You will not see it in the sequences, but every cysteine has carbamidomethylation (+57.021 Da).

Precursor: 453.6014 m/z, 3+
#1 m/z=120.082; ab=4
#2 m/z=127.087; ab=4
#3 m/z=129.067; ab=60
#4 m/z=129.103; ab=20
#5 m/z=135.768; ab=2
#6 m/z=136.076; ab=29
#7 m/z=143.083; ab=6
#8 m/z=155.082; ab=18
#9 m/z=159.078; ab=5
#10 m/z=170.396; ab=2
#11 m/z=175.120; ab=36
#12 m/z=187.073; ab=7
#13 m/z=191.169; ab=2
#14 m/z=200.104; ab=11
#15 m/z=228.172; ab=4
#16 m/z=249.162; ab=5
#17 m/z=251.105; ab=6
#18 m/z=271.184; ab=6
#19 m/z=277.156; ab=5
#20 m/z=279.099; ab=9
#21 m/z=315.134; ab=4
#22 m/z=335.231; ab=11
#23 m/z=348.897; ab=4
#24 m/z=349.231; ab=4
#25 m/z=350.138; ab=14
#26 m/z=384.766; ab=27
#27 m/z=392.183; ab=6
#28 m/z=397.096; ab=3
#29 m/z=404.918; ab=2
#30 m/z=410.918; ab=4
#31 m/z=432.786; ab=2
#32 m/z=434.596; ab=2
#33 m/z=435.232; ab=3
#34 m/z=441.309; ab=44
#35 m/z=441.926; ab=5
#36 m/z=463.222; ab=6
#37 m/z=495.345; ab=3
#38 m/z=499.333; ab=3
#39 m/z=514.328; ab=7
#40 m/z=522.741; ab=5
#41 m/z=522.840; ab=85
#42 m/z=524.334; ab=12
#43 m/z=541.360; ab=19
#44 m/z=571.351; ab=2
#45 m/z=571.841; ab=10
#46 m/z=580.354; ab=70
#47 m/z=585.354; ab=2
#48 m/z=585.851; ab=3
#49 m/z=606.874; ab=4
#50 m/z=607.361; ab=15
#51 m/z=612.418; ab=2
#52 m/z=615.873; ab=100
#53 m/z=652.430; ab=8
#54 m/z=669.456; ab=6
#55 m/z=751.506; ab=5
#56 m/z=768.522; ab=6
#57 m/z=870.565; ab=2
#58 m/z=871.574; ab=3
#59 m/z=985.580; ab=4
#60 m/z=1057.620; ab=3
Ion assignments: 175.120 is y1 +R, 541.360 is y4 +PLR, 271.184 is y4^2, 669.456 is y5 +K, 335.231 is y5^2, 768.522 is y6 +V, 384.766 is y6^2, 441.309 is y7^2 +L, 522.840 is y8^2 +Y, 580.354 is y9^2 +D, 615.873 is y10^2 +A, 410.918 is y10^3, 434.596 is y11^3 +A, 129.067 is b2 +GA, 200.104 is b3 +A, 315.134 is b4 +D, 524.334 is y4-NH3, 652.430 is y5-NH3, 514.328 is y8-NH3^2, 571.351 is y9-H2O^2, 571.841 is y9-NH3^2, 606.874 is y10-H2O^2, 607.361 is y10-NH3^2, 143.083 is int(AA), 159.078 is int(AD-CO), 187.073 is int(AD), 228.172 is int(VK), 249.162 is int(YL-CO), 251.105 is int(DY-CO), 277.156 is int(YL), 279.099 is int(DY), 350.138 is int(ADY), 392.183 is int(DYL), 463.222 is int(ADYL), 495.345 is int(KPLR), 136.076 is Y immonium
Proposed peptides:
1) GAADYLVKPLRR	99%
Precursor mass error: -0.5 ppm | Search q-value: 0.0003 | Order not fixed by the main ion series: P9-R11

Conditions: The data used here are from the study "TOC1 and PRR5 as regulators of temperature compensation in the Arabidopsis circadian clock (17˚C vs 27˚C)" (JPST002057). The analysed material came from Arabidopsis thaliana. The study asks how the Arabidopsis circadian clock keeps a near-24 h period across ambient temperatures, focusing on the clock repressors TOC1 and PRR5 and their temperature-dependent ubiquitination and degradation by the E3 ligase LKP2. Proteins were subjected to digestion with trypsin. Data were collected with HCD fragmentation on Orbitrap Exploris 480.